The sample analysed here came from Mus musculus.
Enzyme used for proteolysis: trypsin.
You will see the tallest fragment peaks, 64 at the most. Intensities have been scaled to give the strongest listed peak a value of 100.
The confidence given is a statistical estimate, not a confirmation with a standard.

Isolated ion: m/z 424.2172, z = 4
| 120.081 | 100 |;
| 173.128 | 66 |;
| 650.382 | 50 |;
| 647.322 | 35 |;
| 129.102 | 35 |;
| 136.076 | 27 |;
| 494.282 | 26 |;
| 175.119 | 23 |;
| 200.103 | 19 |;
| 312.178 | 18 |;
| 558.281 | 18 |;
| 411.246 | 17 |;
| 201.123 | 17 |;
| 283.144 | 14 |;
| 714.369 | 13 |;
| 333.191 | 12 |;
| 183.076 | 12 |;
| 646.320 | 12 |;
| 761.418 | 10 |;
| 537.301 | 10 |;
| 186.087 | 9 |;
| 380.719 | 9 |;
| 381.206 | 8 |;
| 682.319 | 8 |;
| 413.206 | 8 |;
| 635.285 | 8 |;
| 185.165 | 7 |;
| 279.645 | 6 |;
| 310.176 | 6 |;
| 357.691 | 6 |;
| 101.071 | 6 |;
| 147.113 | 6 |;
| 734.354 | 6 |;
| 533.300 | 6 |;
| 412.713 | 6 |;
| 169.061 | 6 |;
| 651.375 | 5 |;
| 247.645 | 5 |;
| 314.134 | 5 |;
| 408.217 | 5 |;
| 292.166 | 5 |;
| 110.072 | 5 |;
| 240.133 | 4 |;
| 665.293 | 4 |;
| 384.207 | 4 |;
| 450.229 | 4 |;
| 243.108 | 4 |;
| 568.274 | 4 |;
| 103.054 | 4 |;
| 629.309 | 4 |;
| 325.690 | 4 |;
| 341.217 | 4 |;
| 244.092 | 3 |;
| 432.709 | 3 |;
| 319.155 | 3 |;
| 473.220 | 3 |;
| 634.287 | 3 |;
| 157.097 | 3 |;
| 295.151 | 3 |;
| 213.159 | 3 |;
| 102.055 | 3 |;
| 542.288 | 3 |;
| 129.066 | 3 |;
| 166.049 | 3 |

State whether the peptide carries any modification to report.
Yes. Modification(s): oxidation on M11.

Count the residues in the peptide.
A total of 14 residues.

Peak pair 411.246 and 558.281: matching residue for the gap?
The two peaks differ by 147.035; this matches methionine (M) with oxidation, residue mass 147.035.

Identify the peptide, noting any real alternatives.
1. FYKENLGQGVM(+15.99)VHR (near certain, 99%)

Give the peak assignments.
101.07 imm(Q) | 102.06 imm(E) | 110.07 imm(H) | 120.08 imm(F) | 136.08 imm(Y) | 175.12 y1 | 243.11 internal GQG | 247.65 y4-CH4SO^2+ | 279.65 y4^2+ | 283.14 a2 | 295.15 y2-NH3 | 312.18 y2 | 325.69 y6-CH4SO^2+ | 357.69 y6^2+ | 408.22 precursor-CH4SO^4+ | 411.25 y3 | 413.21 y7-NH3^2+ | 450.23 y8^2+ | 494.28 y4-CH4SO | 558.28 y4 | 568.27 b4 | 665.29 b5-NH3 | 682.32 b5 | 714.37 y6

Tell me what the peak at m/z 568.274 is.
m/z 568.274 is due to b4, that is, the first 4 residues (FYKE), charge 1+.

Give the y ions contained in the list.
y1, y2, y3, y4, y6 and y8.

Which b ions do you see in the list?
b4 and b5.

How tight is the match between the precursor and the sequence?
Error -0.5 ppm vs. calculated m/z 424.2174.